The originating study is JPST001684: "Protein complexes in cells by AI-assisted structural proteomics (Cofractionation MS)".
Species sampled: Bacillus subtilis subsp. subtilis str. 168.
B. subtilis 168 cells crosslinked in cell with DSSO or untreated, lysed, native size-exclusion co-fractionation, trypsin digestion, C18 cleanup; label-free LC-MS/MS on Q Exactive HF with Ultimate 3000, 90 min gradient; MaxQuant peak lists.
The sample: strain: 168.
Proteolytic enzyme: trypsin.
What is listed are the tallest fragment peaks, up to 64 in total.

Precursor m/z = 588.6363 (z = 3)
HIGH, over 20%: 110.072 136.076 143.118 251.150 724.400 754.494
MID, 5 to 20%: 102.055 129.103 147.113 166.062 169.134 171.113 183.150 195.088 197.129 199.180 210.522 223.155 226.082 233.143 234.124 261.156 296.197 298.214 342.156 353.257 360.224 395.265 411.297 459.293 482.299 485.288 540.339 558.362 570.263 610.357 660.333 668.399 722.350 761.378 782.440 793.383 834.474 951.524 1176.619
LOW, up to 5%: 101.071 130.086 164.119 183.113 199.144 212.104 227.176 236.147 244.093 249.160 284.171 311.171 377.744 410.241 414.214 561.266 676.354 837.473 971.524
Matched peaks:
  101.071 immonium Q
  102.055 immonium E
  110.072 immonium H
  212.104 b4++
  223.155 a2
  233.143 b2-H2O
  251.150 b2
  414.214 y3-H2O
  561.266 y4
  660.333 y5
  722.350 b7
  761.378 y6
  793.383 b8
  971.524 y8
Assignment: HIN(deam)GELGAPLTVEEQR
ID confidence: likely
Other possibilities: none
Precursor neutral mass: 1762.887 Da